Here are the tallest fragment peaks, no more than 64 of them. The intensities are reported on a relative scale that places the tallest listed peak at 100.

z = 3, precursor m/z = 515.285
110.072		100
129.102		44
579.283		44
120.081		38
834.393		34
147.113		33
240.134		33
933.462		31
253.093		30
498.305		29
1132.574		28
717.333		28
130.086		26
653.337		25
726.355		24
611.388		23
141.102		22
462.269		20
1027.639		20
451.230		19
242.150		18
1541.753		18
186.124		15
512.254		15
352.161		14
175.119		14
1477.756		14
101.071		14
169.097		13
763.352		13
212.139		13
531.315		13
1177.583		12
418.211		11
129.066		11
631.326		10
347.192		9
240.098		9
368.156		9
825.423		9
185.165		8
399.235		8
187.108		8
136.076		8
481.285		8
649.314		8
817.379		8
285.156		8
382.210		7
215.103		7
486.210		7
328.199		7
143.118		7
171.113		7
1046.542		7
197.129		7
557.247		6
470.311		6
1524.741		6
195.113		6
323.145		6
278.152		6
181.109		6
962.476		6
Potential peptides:
1. [+57.0215]-AKAAVIVANHYAMK, probability 55%
2. AK[+57.0215]AAVIVANHYAMK, probability 35%
The fragments leave the site open.
From protein: Variant surface glycoprotein MITAT 1.2 (P26332)
Protein's organism: Trypanosoma brucei
Fragment ions (best match): a(1) 101.071, immonium H 110.072, b(2)-H2O++ 120.081, b(1) 129.066, y(1)-H2O 129.102, y(1)-NH3 130.086, immonium Y 136.076, internal-AV-CO 143.118, y(1) 147.113, internal-AV 171.113, b(2)-NH3 240.134, internal-AAV 242.150, y(2) 278.152, internal-VAN 285.156, internal-ANH 323.145, b(3) 328.199, b(4)-NH3 382.210, b(4) 399.235, a(5) 470.311, internal-ANHY 486.210, b(5) 498.305, y(4) 512.254, b(6) 611.388, y(5) 649.314, y(6) 763.352, y(7) 834.393, y(8) 933.462, y(9) 1046.542

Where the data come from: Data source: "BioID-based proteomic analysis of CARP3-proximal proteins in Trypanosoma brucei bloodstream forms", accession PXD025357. This one is from Trypanosoma brucei. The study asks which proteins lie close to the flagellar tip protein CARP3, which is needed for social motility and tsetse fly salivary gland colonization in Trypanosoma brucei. Experimental condition: material: cells; time: bloodstream form. Proteins were subjected to digestion with trypsin. The mass spectrometer used for acquisition was Q Exactive. Peaks come from MaxQuant's processed lists, in which most multiply charged fragments are given as 1+.